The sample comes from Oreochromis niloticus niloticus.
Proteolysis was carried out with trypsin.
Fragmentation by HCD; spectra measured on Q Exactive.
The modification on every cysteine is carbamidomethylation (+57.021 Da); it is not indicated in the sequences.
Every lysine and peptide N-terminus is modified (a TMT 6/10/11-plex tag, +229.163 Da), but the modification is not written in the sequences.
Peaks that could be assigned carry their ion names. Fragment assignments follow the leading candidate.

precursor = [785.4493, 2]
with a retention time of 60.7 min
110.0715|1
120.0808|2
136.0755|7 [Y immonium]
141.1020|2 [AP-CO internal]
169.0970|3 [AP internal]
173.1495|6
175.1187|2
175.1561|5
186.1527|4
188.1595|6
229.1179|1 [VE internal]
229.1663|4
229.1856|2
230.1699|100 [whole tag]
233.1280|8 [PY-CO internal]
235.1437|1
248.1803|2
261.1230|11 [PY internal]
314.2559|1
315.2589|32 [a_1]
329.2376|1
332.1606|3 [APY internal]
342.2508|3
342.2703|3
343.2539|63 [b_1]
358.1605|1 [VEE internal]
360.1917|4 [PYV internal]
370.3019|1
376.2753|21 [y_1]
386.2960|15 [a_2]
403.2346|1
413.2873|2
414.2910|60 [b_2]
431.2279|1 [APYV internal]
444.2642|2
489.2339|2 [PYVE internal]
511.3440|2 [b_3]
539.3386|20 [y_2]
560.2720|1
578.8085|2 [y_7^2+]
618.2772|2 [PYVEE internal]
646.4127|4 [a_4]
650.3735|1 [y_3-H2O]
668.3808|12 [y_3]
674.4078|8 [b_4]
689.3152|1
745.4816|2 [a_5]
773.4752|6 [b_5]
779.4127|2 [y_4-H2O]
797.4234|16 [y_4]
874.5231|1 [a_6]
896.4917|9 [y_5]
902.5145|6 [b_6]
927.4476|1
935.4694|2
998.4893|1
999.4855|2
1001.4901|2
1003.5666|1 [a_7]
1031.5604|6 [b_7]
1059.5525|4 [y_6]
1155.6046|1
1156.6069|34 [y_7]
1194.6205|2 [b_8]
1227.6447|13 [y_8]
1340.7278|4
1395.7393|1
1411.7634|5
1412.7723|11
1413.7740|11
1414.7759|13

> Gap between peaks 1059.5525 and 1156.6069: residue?
The gap comes to 97.0544. The residue that fits is proline (P), residue mass 97.0528.

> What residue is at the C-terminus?
Lysine, i.e. K.

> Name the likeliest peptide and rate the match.
LAPYVEEYK (secure)

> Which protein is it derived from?
Apolipoprotein A-Ib (LOC100708634, I3KIR4), residues 205 to 213 (not unique: other genes encoding it, 1).

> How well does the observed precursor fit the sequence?
The calculated m/z comes out at 785.4501, for an error of -1.0 ppm.

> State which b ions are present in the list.
b1, b2, b3, b4, b5, b6, b7 and b8.